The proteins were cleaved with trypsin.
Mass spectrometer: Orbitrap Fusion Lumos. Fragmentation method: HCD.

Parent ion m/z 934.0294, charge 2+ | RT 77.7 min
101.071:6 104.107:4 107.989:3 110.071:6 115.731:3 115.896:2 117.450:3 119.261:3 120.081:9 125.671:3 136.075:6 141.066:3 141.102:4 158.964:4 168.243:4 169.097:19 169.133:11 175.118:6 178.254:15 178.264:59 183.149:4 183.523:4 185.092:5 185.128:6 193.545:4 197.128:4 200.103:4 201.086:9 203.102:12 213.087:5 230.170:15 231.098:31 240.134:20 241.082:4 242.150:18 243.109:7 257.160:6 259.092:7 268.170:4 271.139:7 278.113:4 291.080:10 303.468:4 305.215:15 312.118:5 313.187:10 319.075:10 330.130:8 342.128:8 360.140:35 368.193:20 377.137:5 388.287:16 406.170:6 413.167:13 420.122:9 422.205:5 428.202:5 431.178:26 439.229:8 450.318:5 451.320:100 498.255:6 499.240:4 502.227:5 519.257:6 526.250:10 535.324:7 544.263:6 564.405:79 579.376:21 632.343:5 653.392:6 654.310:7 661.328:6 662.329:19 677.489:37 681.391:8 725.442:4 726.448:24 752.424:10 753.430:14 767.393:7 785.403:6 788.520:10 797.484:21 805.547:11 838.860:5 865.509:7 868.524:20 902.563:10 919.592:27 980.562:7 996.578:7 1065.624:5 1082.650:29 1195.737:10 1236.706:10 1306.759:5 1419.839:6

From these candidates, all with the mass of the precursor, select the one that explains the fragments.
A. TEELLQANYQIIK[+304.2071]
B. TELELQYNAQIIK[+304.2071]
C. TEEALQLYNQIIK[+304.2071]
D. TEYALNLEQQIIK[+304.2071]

Option C. The counts of b and y ions that match are 8 for A, 5 for B, 12 for C and 5 for D.

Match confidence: near certain
Fragment matches: 451.320 [y1]; 564.405 [y2]; 677.489 [y3]; 805.547 [y4]; 919.592 [y5]; 1082.650 [y6]; 1195.737 [y7]; 231.098 [b2]; 360.140 [b3]; 431.178 [b4]; 544.263 [b5]; 785.403 [b7]; 788.520 [y4-NH3]; 902.563 [y5-NH3]; 1065.624 [y6-NH3]; 1306.759 [y8-NH3]; 213.087 [b2-H2O]; 342.128 [b3-H2O]; 413.167 [b4-H2O]; 526.250 [b5-H2O]; 654.310 [b6-H2O]; 767.393 [b7-H2O]; 203.102 [a2]; 185.128 [internal AL]; 201.086 [internal EA]; 241.082 [internal EE-H2O]; 242.150 [internal LQ]; 243.109 [internal NQ]; 259.092 [internal EE]; 278.113 [internal YN]; 312.118 [internal EEA-H2O]; 313.187 [internal ALQ]; 330.130 [internal EEA]; 406.170 [internal YNQ]; 519.257 [internal QLYN]; 101.071 [imm(Q)]; 136.075 [imm(Y)]; 305.215 [whole tag]